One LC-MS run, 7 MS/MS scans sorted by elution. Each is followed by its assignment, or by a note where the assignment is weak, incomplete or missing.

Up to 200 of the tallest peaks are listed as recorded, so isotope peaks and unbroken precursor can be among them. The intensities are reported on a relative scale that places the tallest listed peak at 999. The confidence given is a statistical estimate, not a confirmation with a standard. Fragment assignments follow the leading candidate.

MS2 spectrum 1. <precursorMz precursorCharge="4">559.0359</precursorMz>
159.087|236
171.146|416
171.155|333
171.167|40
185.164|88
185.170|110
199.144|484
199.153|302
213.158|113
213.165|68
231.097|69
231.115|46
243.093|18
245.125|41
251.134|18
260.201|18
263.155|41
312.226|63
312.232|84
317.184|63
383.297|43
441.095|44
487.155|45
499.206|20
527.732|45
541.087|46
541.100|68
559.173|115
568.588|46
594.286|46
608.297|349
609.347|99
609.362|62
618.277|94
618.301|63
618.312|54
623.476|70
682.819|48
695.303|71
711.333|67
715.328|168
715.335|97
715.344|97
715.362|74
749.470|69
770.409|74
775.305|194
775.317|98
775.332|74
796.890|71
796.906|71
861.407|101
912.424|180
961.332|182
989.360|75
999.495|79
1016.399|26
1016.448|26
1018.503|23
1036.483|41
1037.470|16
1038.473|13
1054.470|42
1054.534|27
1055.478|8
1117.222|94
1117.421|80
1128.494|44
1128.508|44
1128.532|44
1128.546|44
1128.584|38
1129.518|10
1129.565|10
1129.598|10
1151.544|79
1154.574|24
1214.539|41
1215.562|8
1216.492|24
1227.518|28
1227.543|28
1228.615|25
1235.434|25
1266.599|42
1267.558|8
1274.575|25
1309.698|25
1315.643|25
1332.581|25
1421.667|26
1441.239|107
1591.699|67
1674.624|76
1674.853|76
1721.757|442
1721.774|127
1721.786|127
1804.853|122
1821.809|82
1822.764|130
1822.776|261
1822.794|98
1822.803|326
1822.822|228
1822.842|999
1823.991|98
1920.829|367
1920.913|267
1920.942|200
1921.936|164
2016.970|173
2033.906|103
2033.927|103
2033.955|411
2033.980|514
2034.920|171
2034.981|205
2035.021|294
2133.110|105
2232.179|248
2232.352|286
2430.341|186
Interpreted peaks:
- 171.146: a2
- 199.144: b2
- 245.125: y2-NH3
- 312.226: b3
- 609.347: y5
- 682.819: y11++
- 711.333: y12++
- 796.890: y14++
- 861.407: b16++
- 999.495: y8
- 1128.532: y9
- 1421.667: y12
- 1721.786: y15
- 1804.853: y16-H2O
- 1822.842: y16
- 2016.970: y18-H2O
- 2035.021: y18
Ranking:
  VVLVTEGNGHVEMVC(+57.02)PHLSR | 99%
Formula: C95H157N29O29S2
Monoisotopic mass: 2232.1143 Da
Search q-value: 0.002

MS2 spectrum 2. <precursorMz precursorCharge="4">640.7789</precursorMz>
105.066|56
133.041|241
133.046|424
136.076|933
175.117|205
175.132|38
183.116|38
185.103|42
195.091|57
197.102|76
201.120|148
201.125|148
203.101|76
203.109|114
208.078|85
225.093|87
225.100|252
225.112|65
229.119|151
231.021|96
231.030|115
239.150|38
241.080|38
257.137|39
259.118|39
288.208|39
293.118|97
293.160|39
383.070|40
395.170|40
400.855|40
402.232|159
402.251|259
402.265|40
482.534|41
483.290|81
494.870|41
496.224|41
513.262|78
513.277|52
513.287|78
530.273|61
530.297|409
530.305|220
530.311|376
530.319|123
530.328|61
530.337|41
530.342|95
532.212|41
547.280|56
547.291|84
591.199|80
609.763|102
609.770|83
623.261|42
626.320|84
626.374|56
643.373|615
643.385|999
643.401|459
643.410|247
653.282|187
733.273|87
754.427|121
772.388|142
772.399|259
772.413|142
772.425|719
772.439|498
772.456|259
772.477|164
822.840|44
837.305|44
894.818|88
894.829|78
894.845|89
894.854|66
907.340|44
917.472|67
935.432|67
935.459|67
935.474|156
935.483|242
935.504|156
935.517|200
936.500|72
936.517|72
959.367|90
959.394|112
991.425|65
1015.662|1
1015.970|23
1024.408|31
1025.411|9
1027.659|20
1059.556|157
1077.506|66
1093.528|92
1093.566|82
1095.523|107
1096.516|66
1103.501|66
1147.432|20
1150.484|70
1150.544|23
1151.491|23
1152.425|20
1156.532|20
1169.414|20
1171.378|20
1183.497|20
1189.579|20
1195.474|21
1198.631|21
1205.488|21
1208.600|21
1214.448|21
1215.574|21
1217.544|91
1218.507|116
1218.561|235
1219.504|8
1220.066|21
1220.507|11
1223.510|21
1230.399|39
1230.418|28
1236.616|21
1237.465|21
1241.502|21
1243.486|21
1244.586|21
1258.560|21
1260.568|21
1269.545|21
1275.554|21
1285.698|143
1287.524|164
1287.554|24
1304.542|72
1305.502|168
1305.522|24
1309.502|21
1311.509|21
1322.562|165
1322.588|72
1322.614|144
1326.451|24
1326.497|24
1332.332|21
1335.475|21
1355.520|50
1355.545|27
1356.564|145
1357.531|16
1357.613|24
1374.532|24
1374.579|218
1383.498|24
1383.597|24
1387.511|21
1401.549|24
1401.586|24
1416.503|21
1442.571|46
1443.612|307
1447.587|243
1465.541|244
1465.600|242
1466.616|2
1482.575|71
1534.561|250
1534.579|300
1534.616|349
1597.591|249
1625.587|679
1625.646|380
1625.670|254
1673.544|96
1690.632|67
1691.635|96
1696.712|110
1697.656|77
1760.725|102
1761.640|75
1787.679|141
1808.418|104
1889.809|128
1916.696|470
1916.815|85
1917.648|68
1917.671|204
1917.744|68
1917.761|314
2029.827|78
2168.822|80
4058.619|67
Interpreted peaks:
- 136.076: immonium Y
- 175.117: y1
- 197.102: a2
- 225.100: b2
- 288.208: y2
- 402.251: y3
- 513.287: y4-NH3
- 530.305: y4
- 532.212: b5
- 609.763: b11++
- 626.374: y5-NH3
- 643.385: y5
- 653.282: b12++
- 754.427: y6-H2O
- 772.425: y6
- 894.845: b15++
- 917.472: y7-H2O
- 935.504: y7
- 936.500: y7 isotope
- 959.367: b16++
- 1077.506: y8-H2O
- 1095.523: y8
- 1103.501: b10
- 1218.507: b11
- 1219.504: b11 isotope
- 1220.507: b11 2nd isotope
- 1287.524: b12-H2O
- 1447.587: b13-H2O
- 1465.600: b13
- 1466.616: b13 isotope
- 1625.587: b14
- 1917.744: b16
Ranking:
  SHSGYGTHYLN(+0.98)SC(+57.02)C(+57.02)YELQNLR | 80%

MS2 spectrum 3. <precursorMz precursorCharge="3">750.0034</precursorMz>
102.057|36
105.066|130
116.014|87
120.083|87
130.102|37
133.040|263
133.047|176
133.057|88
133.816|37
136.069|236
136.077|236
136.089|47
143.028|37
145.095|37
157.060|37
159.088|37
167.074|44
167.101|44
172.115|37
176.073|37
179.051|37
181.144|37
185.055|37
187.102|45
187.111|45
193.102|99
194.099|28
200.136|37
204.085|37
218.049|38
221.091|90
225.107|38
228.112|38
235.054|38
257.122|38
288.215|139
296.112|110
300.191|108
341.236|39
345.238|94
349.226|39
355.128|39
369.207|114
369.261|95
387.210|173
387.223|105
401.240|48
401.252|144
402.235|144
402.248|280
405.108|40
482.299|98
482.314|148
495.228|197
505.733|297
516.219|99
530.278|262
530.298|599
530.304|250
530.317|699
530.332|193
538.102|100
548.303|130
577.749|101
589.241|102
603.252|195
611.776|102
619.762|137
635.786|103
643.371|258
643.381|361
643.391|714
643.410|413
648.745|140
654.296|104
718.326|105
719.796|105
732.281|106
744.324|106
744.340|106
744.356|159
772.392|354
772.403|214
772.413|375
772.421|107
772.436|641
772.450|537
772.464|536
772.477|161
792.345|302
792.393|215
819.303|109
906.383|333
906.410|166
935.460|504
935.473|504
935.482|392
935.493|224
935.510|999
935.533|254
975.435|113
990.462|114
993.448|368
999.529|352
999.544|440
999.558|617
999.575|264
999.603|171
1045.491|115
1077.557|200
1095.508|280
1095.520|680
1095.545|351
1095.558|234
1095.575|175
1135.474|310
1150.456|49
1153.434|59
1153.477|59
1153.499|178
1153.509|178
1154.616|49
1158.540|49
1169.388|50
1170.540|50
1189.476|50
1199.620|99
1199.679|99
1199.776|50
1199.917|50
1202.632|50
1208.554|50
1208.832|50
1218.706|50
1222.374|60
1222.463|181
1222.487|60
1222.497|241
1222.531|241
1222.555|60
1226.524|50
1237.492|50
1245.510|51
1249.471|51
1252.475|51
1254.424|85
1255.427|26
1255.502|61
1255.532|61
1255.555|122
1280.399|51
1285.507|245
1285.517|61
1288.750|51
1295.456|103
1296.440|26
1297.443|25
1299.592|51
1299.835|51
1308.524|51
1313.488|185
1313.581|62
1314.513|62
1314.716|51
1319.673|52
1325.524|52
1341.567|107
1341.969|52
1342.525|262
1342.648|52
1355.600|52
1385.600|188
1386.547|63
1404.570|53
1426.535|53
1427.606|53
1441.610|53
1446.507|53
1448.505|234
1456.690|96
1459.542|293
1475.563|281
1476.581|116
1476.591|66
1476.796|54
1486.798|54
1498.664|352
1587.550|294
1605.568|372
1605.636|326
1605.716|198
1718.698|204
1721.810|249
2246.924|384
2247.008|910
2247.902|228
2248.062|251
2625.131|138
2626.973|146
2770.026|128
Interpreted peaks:
- 136.077: immonium Y
- 221.091: b2
- 402.248: y3
- 516.219: b5
- 530.304: y4
- 619.762: y9-NH3++
- 643.391: y5
- 648.745: b11-NH3++
- 744.324: parent-NH3+++
- 772.436: y6
- 906.410: b8
- 935.493: y7
- 975.435: b9-H2O
- 993.448: b9
- 1095.520: y8
- 1135.474: b10-H2O
- 1153.477: b10
- 1255.555: y9
- 1285.507: a11
- 1313.488: b11
- 1459.542: b12-NH3
- 1476.591: b12
- 1605.636: b13
- 1718.698: b14
Ranking:
  GYGTHYLNSC(+57.02)C(+57.02)YELQNLR | 90%
Formula: C96H142N28O31S2
Monoisotopic mass: 2246.9837 Da
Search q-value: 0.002
Protein's organism: Gossypium hirsutum

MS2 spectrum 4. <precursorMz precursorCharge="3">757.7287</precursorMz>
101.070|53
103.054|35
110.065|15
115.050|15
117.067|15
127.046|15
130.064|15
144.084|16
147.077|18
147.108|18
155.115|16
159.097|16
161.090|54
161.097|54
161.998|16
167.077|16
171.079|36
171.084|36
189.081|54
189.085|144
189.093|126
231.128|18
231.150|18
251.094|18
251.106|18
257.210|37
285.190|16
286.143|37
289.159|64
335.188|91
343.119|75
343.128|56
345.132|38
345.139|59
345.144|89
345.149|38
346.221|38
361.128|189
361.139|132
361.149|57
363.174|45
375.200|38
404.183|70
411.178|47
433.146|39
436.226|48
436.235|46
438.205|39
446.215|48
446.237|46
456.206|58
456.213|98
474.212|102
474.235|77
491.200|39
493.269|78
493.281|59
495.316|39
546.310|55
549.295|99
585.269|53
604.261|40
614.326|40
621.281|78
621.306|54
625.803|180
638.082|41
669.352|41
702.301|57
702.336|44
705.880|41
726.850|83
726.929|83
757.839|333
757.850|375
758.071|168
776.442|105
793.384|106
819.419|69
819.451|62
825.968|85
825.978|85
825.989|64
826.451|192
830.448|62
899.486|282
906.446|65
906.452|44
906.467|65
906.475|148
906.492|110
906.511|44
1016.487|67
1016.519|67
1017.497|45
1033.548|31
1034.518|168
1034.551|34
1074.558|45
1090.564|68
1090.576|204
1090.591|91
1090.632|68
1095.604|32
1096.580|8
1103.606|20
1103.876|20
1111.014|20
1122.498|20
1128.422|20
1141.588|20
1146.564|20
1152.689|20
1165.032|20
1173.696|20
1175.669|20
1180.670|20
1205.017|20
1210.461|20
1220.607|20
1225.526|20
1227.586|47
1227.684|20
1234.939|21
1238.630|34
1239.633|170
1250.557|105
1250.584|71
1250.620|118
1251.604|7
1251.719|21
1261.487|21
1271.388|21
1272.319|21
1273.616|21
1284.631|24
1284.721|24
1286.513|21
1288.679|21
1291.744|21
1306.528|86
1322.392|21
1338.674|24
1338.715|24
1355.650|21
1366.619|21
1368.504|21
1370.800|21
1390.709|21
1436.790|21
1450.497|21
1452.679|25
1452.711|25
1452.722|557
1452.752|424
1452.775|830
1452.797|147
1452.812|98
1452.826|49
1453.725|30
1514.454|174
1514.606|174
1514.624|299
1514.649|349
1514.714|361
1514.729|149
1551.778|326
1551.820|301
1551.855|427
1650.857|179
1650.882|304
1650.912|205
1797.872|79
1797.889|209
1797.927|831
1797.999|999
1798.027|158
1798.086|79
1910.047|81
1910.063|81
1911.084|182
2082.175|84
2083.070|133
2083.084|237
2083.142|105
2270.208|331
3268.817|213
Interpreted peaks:
- 101.070: immonium Q
- 161.090: a2
- 189.085: b2
- 343.128: b4-H2O
- 361.139: b4
- 363.174: internal PAGH
- 456.206: b5-H2O
- 474.212: b5
- 614.326: y11++
- 621.281: b6
- 669.352: y13-H2O++
- 702.336: b7-H2O
- 819.419: b8
- 825.968: y16++
- 899.486: y17++
- 1033.548: y20-NH3++
- 1090.591: y10
- 1338.674: y13-NH3
- 1452.752: y14
- 1551.820: y15
- 1650.882: y16
- 1797.999: y17
- 1911.084: y18
- 2083.084: y20
Ranking:
  STGDIFVVPAGHPVTFVASQNK | 80%

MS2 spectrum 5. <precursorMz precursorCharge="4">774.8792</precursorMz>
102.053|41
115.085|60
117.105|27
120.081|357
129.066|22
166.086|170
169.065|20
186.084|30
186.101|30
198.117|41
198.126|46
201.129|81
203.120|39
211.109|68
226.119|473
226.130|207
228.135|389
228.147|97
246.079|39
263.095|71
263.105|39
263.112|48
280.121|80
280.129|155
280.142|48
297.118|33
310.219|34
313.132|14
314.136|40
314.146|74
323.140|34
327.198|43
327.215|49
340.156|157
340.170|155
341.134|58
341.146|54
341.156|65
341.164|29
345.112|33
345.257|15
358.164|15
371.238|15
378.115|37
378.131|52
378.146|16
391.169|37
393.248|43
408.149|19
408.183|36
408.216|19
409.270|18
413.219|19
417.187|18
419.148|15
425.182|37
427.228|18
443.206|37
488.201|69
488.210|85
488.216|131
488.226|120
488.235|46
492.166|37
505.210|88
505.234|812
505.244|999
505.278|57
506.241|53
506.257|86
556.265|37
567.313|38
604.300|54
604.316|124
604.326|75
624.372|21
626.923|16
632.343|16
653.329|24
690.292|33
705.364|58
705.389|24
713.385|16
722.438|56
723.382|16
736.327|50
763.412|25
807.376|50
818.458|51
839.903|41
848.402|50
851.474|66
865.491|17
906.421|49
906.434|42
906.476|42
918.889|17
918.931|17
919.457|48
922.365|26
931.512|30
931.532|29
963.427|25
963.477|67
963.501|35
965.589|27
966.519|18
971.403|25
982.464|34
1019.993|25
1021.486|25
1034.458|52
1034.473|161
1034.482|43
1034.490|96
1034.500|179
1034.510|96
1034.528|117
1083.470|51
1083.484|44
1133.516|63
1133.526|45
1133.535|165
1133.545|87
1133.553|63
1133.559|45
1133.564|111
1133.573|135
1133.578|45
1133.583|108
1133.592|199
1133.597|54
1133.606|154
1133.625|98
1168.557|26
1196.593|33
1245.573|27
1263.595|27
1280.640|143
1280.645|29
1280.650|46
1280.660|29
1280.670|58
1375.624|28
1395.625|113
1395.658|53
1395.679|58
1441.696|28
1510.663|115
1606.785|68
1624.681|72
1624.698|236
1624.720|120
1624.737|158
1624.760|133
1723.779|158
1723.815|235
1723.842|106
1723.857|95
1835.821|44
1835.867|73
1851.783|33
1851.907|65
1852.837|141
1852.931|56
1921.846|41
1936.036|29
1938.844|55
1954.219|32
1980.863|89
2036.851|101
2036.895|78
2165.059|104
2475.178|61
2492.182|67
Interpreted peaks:
- 120.081: immonium F
- 166.086: y1
- 211.109: b2-NH3
- 228.135: b2
- 263.105: y2-NH3
- 280.129: y2
- 314.146: internal QGQ
- 327.198: b3
- 378.131: internal FDD
- 391.169: y3-NH3
- 408.183: y3
- 427.228: internal QGQL
- 488.216: y4-NH3
- 505.244: y4
- 604.316: y5
- 705.364: y6
- 818.458: y7
- 931.532: y8
- 963.477: b9
- 1034.500: b10
- 1083.484: b20++
- 1133.573: b11
- 1196.593: b22++
- 1263.595: b12-NH3
- 1280.640: b12
- 1395.658: b13
- 1510.663: b14
- 1624.737: b15
- 1723.815: b16
- 1835.821: b17-NH3
- 1852.837: b17
- 2475.178: b23-H2O
Ranking:
  VQVVNHNGDAVFDDNVEQGQLLTVPQNF | 99%
Formula: C135H206N38O46
Monoisotopic mass: 3095.4948 Da
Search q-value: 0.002

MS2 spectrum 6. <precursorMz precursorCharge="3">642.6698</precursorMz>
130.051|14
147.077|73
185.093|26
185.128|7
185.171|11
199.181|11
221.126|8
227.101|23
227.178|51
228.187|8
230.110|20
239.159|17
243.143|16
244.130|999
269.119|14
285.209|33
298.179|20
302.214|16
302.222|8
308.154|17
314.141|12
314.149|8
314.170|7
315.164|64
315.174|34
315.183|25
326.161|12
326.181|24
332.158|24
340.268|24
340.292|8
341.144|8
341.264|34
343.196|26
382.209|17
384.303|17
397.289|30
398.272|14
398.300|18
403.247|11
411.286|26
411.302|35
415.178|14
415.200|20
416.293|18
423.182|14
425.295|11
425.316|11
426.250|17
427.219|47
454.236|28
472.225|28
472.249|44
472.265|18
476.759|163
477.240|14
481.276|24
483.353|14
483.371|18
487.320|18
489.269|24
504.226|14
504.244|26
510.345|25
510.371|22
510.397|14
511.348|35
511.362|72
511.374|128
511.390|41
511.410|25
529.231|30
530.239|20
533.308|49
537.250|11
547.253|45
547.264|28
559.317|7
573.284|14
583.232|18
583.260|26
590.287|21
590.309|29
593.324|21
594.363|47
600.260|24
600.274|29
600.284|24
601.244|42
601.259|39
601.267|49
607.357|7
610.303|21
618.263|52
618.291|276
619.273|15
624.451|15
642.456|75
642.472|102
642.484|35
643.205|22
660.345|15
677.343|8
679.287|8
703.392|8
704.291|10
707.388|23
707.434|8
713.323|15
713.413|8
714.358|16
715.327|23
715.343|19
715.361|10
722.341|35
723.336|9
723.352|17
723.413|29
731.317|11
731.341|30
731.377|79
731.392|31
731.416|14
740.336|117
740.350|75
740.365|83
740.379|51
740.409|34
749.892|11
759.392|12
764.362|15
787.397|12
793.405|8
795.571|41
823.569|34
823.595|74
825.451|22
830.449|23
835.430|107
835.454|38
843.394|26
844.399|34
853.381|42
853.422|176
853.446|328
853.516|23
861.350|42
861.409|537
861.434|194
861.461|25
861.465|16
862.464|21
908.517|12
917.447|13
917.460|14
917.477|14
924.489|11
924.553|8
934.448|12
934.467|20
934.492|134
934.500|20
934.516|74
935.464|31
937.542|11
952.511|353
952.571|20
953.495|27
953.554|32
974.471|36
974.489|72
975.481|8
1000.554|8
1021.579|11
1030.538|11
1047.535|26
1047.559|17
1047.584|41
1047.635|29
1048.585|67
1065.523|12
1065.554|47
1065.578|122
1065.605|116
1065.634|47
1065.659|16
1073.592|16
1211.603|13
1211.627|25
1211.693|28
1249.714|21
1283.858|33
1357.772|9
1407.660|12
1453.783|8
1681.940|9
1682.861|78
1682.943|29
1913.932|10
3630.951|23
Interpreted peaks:
- 130.051: y1-NH3
- 147.077: y1
- 185.093: internal PS
- 227.101: y2-NH3
- 230.110: b2
- 244.130: y2
- 314.149: internal PSF-H2O
- 315.164: y3
- 332.158: internal PSF
- 341.144: internal EPN
- 343.196: b3
- 382.209: internal PNGL
- 454.236: b4-H2O
- 472.249: b4
- 481.276: internal PNGLV
- 547.253: internal PSFTN
- 594.363: internal PNGLVL
- 618.291: internal PSFTNA
- 722.341: b7-H2O
- 740.350: b7
- 764.362: y7
- 825.451: a8
- 835.430: b8-H2O
- 843.394: y8-H2O
- 844.399: y8-NH3
- 853.446: b8
- 861.409: y8
- 934.492: b9-H2O
- 952.511: b9
- 974.489: y9
- 1047.584: b10-H2O
- 1048.585: b10-NH3
- 1065.605: b10
- 1682.861: b16
Ranking:
  QTIEPNGLVLPSFTNAPQ | 99%
Formula: C86H136N22O28
Monoisotopic mass: 1924.9894 Da
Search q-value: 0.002

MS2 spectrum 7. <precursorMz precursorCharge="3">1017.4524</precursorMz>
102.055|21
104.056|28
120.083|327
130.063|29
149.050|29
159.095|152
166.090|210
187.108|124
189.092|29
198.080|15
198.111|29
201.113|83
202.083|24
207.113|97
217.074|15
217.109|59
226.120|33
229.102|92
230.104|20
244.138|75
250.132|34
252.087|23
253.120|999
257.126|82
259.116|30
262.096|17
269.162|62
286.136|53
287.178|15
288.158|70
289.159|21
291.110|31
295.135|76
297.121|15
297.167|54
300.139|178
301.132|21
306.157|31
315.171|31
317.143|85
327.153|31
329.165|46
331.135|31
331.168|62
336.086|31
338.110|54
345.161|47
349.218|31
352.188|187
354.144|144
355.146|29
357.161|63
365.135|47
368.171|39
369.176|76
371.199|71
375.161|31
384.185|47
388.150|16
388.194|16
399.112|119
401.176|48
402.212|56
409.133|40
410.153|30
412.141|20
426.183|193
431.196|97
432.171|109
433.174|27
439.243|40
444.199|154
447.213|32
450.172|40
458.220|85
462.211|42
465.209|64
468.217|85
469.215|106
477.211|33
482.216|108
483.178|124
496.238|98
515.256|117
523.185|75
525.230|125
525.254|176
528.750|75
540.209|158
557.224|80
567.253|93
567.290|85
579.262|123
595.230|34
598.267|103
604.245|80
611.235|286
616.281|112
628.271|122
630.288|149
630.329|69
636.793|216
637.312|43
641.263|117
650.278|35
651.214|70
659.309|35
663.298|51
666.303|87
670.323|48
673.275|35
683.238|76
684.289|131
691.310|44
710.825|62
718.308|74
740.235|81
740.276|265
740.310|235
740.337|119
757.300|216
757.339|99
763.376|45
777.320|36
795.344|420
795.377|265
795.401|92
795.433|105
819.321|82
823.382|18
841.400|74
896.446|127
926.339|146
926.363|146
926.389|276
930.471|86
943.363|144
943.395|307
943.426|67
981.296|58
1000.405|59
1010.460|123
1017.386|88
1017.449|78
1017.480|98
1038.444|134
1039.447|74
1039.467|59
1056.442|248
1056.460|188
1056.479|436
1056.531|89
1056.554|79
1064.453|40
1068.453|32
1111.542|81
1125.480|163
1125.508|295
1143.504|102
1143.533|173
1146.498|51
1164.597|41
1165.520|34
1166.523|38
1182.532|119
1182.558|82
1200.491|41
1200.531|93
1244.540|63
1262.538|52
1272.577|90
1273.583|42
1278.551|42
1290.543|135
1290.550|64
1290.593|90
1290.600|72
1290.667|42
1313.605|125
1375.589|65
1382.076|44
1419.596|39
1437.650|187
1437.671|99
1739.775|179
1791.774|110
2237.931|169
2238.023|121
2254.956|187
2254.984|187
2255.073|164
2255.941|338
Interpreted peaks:
- 102.055: immonium E
- 104.056: immonium M
- 120.083: immonium F
- 159.095: immonium W
- 166.090: y1
- 187.108: internal SV
- 202.083: internal NS
- 229.102: internal PM
- 230.104: internal PM isotope
- 253.120: y2
- 257.126: b3
- 300.139: internal PMA
- 352.188: y3
- 354.144: b4-NH3
- 355.146: b4-NH3 isotope
- 357.161: internal PMAG
- 432.171: internal TNSE
- 433.174: internal TNSE isotope
- 483.178: b5-NH3
- 496.238: y5
- 540.209: b6-NH3
- 557.224: b6
- 567.290: y6
- 611.235: b7-NH3
- 628.271: b7
- 740.276: b8-NH3
- 757.300: b8
- 795.377: y8
- 926.363: b9-NH3
- 943.395: b9
- 1010.460: y10
- 1038.444: b10-H2O
- 1039.447: b10-H2O isotope
- 1039.467: b10-NH3
- 1056.479: b10
- 1125.508: b11-H2O
- 1143.504: b11
- 1165.520: y12-NH3
- 1166.523: y12-NH3 isotope
- 1182.558: y12
- 1272.577: b12-H2O
- 1273.583: b12-H2O isotope
- 1290.593: b12
- 1437.650: b13
- 1739.775: b16
- 2237.931: b21-H2O
- 2255.941: b21
Ranking:
  QAGNEGAEWISFFTNSEATNTPMAGSVSF | 99%
Formula: C133H192N34O47S
Monoisotopic mass: 3049.3400 Da
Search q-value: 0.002

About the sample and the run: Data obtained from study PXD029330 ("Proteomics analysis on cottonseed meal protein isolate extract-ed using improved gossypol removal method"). Origin (species): Gossypium hirsutum. Sample details: material: cottonseed meal protein isolate; treatment: gossypol removal (phosphoric acid in ethanol). Cleavage enzyme: trypsin. Instrument: TripleTOF 6600.